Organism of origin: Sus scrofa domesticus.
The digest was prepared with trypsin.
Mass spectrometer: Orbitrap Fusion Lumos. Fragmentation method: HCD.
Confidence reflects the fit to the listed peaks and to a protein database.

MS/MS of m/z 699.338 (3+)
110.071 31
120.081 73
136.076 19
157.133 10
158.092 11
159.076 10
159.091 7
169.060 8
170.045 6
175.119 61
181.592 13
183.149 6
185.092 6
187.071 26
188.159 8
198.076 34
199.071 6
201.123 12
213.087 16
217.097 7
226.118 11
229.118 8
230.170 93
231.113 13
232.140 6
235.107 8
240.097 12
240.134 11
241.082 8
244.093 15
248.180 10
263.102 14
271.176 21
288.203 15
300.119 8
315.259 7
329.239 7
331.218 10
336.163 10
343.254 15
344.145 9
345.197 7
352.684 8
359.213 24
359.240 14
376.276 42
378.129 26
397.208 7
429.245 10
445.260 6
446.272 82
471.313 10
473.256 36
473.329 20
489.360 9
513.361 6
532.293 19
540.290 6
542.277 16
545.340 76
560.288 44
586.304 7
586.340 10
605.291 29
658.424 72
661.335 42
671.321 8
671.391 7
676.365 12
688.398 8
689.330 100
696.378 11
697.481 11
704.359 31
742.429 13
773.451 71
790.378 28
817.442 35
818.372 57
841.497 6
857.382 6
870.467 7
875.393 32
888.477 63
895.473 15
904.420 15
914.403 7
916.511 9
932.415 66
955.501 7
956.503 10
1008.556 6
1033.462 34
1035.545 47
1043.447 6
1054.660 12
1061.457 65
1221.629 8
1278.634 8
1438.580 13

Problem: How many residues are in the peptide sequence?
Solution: 17 residues long.

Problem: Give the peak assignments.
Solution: 175.119 is y1; 288.203 is y2; 359.240 is y3; 446.272 is y4; 545.340 is y5; 658.424 is y6; 773.451 is y7; 888.477 is y8; 1035.545 is y9; 1278.634 is y12; 359.213 is b1; 473.256 is b2; 560.288 is b3; 689.330 is b4; 818.372 is b5; 875.393 is b6; 932.415 is b7; 1061.457 is b8; 1438.580 is b11; 158.092 is y1-17; 271.176 is y2-17; 429.245 is y4-17; 870.467 is y8-18; 542.277 is b3-18; 671.321 is b4-18; 857.382 is b6-18; 914.403 is b7-18; 1043.447 is b8-18; 331.218 is a1; 445.260 is a2; 532.293 is a3; 661.335 is a4; 790.378 is a5; 904.420 is a7; 1033.462 is a8; 159.076 is int. SA; 169.060 is int. EG-18; 187.071 is int. EG; 201.123 is int. DL-28; 229.118 is int. DL; 235.107 is int. FD-28; 244.093 is int. EGG; 263.102 is int. FD; 344.145 is int. DDL; 378.129 is int. FDD; 120.081 is imm. F; 230.170 is tag ion

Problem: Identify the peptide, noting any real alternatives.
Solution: [TMT6plex]-ENSEEGGEFDDLVSALR - 99%
Likely interfering peptide: [TMT6plex]-TC[Carbamidomethyl]NVLVALEQQSPDIAQGVHLDR (4+), giving 540.290 is y4; 605.291 is b3; 696.378 is y6; 704.359 is b4; 817.442 is b5; 895.473 is y8; 916.511 is b6; 1008.556 is y9